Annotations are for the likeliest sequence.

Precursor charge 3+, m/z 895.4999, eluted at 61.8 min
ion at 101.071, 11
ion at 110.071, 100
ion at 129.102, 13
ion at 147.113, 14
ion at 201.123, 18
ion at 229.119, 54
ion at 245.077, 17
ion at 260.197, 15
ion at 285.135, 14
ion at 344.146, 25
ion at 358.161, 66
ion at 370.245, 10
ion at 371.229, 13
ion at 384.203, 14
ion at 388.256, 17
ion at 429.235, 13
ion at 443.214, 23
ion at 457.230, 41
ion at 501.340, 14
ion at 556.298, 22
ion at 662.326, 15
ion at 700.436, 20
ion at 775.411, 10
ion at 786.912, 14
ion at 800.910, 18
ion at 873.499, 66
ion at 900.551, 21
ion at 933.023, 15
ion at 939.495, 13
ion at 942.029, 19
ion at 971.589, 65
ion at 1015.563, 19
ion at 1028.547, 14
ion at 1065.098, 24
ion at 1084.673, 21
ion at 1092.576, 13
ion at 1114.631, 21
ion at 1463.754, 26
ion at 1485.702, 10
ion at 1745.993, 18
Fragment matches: y1 +K 147.113, y2 +L 260.197, y3 +Q 388.256, y4 +I 501.340, y6 +AQ 700.436, y8 +SI 900.551, y9 +A 971.589, y10 +I 1084.673, y16 1745.993, y16²⁺ 873.499, y17²⁺ +H 942.029, y18²⁺ +F 1015.563, y19²⁺ +V 1065.098, y20²⁺ +V 1114.631, b2 +ID 229.119, b3 +E 358.161, b4 +V 457.230, b5 +V 556.298, b8 +VFH 939.495, b13 1463.754, b14²⁺ +H 800.910, b19²⁺ 1028.547, b20²⁺ +Q 1092.576, y1-H2O 129.102, y3-H2O 370.245, y3-NH3 371.229, y17-H2O²⁺ 933.023, a2 201.123, a4 429.235, int DE 245.077, int FH 285.135, int DEV 344.146, int VFH 384.203, int DEVV 443.214, int PLGEQH 662.326, imm. Q 101.071, imm. H 110.071
Call: IDEVVVFHPLGEQHIASIAQIQLK
Estimated probability: 99%
Calculated mass: 2683.4697 Da; Bonds covered: 17 of 23; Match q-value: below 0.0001; Measured neutral mass: 2683.478 Da; Residues whose order the peaks leave open: I1-D2, P9-Q13, S17-I18

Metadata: The protease here was trypsin. How were the ions fragmented? By HCD.